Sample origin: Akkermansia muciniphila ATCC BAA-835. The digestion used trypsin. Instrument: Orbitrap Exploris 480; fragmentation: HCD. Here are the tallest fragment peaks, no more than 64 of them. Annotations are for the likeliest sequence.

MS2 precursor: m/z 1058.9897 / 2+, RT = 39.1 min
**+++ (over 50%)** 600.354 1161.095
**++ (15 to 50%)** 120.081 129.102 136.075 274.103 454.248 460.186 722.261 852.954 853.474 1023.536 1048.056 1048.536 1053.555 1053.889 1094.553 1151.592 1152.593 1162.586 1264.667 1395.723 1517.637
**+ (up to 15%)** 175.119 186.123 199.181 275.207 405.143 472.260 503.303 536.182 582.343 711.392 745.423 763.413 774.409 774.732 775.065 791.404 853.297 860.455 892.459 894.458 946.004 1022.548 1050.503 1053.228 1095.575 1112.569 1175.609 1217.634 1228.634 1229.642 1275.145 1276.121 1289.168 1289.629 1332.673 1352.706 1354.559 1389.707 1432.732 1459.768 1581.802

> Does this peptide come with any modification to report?
None to report.

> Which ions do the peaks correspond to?
129.102  y1-H2O
136.075  immonium Y
274.103  b3
275.207  y2
405.143  b4
454.248  internal PPMK
503.303  y4
536.182  b5
600.354  y5
722.261  b6
763.413  y6
791.404  y12++
853.297  b7
894.458  y7
1022.548  y8
1151.592  y9
1152.593  y9 iso1
1264.667  y10
1354.559  b11
1395.723  y11
1517.637  b12
1581.802  y12

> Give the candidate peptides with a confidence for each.
TGDMMWMIEKMYPPMKK
Match probability: 0.99
Also possible: none found

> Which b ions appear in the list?
b3, b4, b5, b6, b7, b11 and b12.

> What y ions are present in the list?
y2, y4, y5, y6, y7, y8, y9, y10, y11 and y12.

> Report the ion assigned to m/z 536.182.
It is b5 at m/z 536.182: the first 5 residues (TGDMM), charge 1+.